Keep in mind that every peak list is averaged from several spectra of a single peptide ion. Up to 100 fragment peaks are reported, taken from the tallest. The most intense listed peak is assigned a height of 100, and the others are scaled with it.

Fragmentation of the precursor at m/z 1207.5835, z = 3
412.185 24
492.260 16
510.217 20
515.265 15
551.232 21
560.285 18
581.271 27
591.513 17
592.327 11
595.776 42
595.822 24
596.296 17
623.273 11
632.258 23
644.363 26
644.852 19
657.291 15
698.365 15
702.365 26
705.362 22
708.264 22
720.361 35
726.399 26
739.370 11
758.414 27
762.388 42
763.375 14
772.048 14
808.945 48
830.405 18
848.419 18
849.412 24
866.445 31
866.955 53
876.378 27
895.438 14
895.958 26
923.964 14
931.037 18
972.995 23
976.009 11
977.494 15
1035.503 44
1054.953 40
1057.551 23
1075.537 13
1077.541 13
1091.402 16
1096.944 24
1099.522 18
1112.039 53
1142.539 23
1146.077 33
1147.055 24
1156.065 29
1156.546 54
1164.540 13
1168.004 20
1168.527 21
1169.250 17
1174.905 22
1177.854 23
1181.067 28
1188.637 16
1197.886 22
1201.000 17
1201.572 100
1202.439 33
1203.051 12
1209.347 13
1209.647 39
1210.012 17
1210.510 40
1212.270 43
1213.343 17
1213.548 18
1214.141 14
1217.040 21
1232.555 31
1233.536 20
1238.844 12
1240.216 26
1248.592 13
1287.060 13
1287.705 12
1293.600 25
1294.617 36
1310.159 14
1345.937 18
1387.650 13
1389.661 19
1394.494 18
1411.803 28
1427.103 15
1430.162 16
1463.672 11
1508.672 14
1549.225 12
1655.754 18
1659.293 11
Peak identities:
y4	492.260
y6	705.362
y7	762.388
y9	1035.503
y10	1164.540
y22++	1217.040
b4	510.217
b6	720.361
b7	848.419
b9	1075.537
b10	1188.637
b11	1287.705
b11++	644.363
b13++	758.414
b14++	808.945
b15++	866.445
b18++	972.995
b20++	1112.039
b23++	1293.600
b25++	1430.162
y11-NH3	1294.617
b6-H2O	702.365
b7-H2O	830.405
b9-H2O	1057.551
b21-NH3++	1147.055
p-H2O+++	1201.572
b15++ isotope	866.955
Call: EHDKPIQQVLVDLTDGGVDYSFEC[Carbamidomethyl]IGNVSVMR (very strong)
Modified residues: carbamidomethylation on C24; Formula: C156H246N42O53S2; Theoretical neutral mass: 3619.7287 Da; Intensity explained: 35%; Order taken from the database: E1-K4, P5-I6, Q8-V9, D12-L13, G16-V18, D19-Y20, S21-F22, C24-I25, N27-V28, S29-R32

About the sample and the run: The sample derives from Zea mays. MS2 fragmentation method: CID.